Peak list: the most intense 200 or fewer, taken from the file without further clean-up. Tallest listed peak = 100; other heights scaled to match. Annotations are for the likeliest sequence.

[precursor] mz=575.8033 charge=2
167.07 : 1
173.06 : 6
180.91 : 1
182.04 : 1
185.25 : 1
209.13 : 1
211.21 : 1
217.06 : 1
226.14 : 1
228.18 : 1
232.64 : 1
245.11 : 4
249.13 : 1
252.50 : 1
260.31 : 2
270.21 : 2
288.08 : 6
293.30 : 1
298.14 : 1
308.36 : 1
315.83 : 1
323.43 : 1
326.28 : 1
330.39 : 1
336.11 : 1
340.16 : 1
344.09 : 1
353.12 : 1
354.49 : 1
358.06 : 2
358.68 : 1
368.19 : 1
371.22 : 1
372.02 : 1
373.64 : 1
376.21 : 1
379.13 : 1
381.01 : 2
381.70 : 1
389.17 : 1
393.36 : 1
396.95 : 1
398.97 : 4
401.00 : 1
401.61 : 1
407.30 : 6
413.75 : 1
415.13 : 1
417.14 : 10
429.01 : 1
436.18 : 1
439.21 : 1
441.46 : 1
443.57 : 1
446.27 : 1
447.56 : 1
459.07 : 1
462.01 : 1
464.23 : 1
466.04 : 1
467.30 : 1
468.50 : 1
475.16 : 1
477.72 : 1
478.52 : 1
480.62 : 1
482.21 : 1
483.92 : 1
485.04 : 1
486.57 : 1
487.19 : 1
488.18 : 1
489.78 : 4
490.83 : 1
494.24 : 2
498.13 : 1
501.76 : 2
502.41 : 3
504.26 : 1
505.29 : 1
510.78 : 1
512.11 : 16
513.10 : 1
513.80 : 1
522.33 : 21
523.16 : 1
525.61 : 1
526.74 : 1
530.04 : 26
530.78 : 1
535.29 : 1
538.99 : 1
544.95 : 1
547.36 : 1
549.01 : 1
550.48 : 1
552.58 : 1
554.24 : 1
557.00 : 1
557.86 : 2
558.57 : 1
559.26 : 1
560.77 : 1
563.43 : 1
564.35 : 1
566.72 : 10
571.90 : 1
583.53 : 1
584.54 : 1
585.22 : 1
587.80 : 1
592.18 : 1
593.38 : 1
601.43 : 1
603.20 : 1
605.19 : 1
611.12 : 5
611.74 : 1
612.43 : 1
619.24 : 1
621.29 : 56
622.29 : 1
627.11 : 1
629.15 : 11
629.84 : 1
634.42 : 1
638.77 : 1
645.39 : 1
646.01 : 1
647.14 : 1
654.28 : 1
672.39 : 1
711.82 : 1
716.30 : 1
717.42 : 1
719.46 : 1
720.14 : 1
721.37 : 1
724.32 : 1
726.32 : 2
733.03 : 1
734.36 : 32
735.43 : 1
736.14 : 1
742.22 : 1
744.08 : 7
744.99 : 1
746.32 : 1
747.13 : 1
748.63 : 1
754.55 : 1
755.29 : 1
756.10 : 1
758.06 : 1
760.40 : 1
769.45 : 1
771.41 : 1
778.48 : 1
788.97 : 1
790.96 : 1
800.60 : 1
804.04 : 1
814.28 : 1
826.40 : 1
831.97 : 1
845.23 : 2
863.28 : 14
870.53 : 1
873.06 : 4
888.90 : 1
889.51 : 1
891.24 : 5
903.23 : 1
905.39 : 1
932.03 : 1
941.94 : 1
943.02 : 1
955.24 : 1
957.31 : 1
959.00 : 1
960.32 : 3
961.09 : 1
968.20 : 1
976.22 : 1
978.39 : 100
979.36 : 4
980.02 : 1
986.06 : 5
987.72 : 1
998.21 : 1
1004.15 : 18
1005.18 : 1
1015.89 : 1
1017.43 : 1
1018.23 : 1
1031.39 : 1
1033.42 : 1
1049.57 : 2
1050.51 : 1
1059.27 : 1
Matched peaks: 407.30 [y3], 522.33 [y4], 621.29 [y5], 734.36 [y6], 863.28 [y7], 978.39 [y8], 489.78 [y8++], 1049.57 [y9], 173.06 [b2], 288.08 [b3], 417.14 [b4], 530.04 [b5], 629.15 [b6], 744.08 [b7], 891.24 [b8], 1004.15 [b9], 960.32 [y8-H2O], 398.97 [b4-H2O], 512.11 [b5-H2O], 611.12 [b6-H2O], 566.72 [precursor-H2O++], 513.10 [b5-H2O isotope], 523.16 [y4 isotope], 622.29 [y5 isotope], 735.43 [y6 isotope], 744.99 [b7 isotope], 979.36 [y8 isotope], 1005.18 [b9 isotope], 1050.51 [y9 isotope]
Assignment: TADEIVDFIK
Posterior probability: 0.99
Chemical formula: C52H83N11O18
Error: +0.3 ppm
Explained intensity: 83%
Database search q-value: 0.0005
Observed mass: 1149.592 Da

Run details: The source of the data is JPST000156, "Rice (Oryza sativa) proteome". Taxon: Oryza sativa. Recorded for this sample: material: undifferentiated cultured cells; extract: tryptic digest; fraction: SCX fraction 2. The digesting enzyme was trypsin. Run on LTQ Orbitrap. MS2 resolution: low (0.5 m/z tolerance).